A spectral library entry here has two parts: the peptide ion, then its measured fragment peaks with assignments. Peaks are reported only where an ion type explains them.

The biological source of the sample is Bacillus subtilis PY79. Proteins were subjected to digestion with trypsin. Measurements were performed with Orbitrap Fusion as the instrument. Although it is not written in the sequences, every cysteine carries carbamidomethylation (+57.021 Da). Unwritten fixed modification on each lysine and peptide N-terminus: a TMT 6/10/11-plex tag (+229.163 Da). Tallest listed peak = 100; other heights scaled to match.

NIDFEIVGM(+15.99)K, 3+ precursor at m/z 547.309
1. 102.06 / 6 Imm-E
2. 120.08 / 20 Imm-F
3. 230.17 / 86 intact tag
4. 344.21 / 6 b1+
5. 376.28 / 100 y1+
6. 457.30 / 7 b2+
7. 459.31 / 7 y2-CH4SO+
8. 516.34 / 47 y3-CH4SO+
9. 572.33 / 38 b3+
10. 580.33 / 23 y3+
11. 615.40 / 14 y4-CH4SO+
12. 679.40 / 8 y4+
13. 719.39 / 25 b4+
14. 820.44 / 17 a5+
15. 848.44 / 80 b5+
16. 961.52 / 14 b6+
Match confidence: 99%

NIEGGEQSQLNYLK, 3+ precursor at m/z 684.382
1. 101.07 / 10 Imm-Q
2. 102.06 / 6 Imm-E
3. 136.08 / 23 Imm-Y
4. 230.17 / 77 intact tag
5. 244.09 / 9 internal EGG
6. 344.21 / 8 b1+
7. 376.28 / 100 y1+
8. 457.30 / 9 b2+
9. 489.36 / 23 y2+
10. 586.34 / 18 b3+
11. 626.34 / 6 b4-NH3+
12. 643.36 / 8 b4+
13. 652.43 / 8 y3+
14. 700.39 / 19 b5+
15. 766.47 / 17 y4+
16. 801.43 / 6 a6+
17. 829.43 / 23 b6+
18. 957.49 / 10 b7+
Match confidence: 90%

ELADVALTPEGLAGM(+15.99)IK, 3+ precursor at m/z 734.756
1. 171.11 / 2 internal VA
2. 181.10 / 2 internal TP-H2O
3. 199.11 / 9 internal TP
4. 215.14 / 4 internal LT
5. 227.10 / 13 internal PE
6. 230.17 / 25 intact tag
7. 284.13 / 23 internal PEG
8. 331.22 / 2 a1+
9. 359.21 / 9 b1+
10. 376.28 / 40 y1+
11. 397.21 / 5 internal PEGL
12. 444.30 / 3 a2+
13. 468.25 / 2 internal PEGLA
14. 472.30 / 9 b2+
15. 489.36 / 20 y2+
16. 543.34 / 9 b3+
17. 572.40 / 8 y3-CH4SO+
18. 629.42 / 37 y4-CH4SO+
19. 636.40 / 3 y3+
20. 658.36 / 89 b4+
21. 693.42 / 15 y4+
22. 700.46 / 28 y5-CH4SO+
23. 729.44 / 4 a5+
24. 757.43 / 65 b5+
25. 764.46 / 13 y5+
26. 800.47 / 4 a6+
27. 810.45 / 2 b6-H2O+
28. 813.54 / 4 y6-CH4SO+
29. 828.47 / 100 b6+
30. 870.56 / 12 y7-CH4SO+
31. 913.56 / 4 a7+
32. 934.56 / 5 y7+
33. 941.55 / 30 b7+
34. 999.60 / 6 y8-CH4SO+
35. 1014.61 / 3 a8+
36. 1024.59 / 10 b8-H2O+
37. 1042.60 / 24 b8+
38. 1096.66 / 26 y9-CH4SO+
39. 1160.66 / 12 y9+
40. 1250.69 / 2 b10-H2O+
Match confidence: 99%

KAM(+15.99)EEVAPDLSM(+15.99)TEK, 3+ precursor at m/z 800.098
1. 230.17 / 36 intact tag
2. 284.12 / 3 internal APD
3. 326.17 / 3 internal PDL
4. 329.74 / 2 b2++
5. 376.28 / 25 y1+
6. 505.32 / 17 y2+
7. 559.43 / 3 a1+
8. 587.43 / 5 b1+
9. 606.37 / 20 y3+
10. 630.47 / 5 a2+
11. 658.47 / 2 b2+
12. 689.41 / 17 y4-CH4SO+
13. 753.40 / 3 y4+
14. 776.44 / 25 y5-CH4SO+
15. 840.44 / 4 y5+
16. 870.55 / 22 b4-CH4SO+
17. 889.52 / 13 y6-CH4SO+
18. 934.55 / 3 b4+
19. 999.59 / 100 b5-CH4SO+
20. 1004.55 / 8 y7-CH4SO+
21. 1063.59 / 38 b5+
22. 1098.66 / 49 b6-CH4SO+
23. 1101.60 / 24 y8-CH4SO+
24. 1134.66 / 12 a6+
25. 1162.66 / 20 b6+
26. 1165.60 / 4 y8+
27. 1169.70 / 45 b7-CH4SO+
28. 1172.64 / 5 y9-CH4SO+
29. 1233.70 / 17 b7+
30. 1381.78 / 23 b9-CH4SO+
31. 1445.78 / 7 b9+
Match confidence: 99%

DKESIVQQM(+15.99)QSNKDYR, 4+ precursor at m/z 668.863
1. 101.07 / 5 Imm-Q
2. 175.12 / 13 y1+
3. 230.17 / 28 intact tag
4. 321.16 / 6 y2-NH3+
5. 338.18 / 100 y2+
6. 345.20 / 7 b1+
7. 587.34 / 4 internal NKD
8. 674.37 / 7 internal SNKD
9. 803.50 / 7 a3+
10. 831.50 / 15 b3+
11. 890.54 / 10 a4+
12. 918.53 / 45 b4+
13. 994.52 / 5 y6-NH3+
14. 1003.62 / 41 a5+
15. 1031.61 / 58 b5+
16. 1102.69 / 17 a6+
17. 1130.68 / 58 b6+
18. 1222.64 / 10 y8-CH4SO+
19. 1230.75 / 13 a7+
20. 1258.74 / 46 b7+
21. 1386.80 / 26 b8+
22. 1469.84 / 7 b9-CH4SO+
23. 1478.76 / 7 y10-CH4SO+
24. 1577.83 / 13 y11-CH4SO+
25. 2264.24 / 10 y15-CH4SO+
26. 2271.26 / 39 b14-CH4SO+
Match confidence: 99%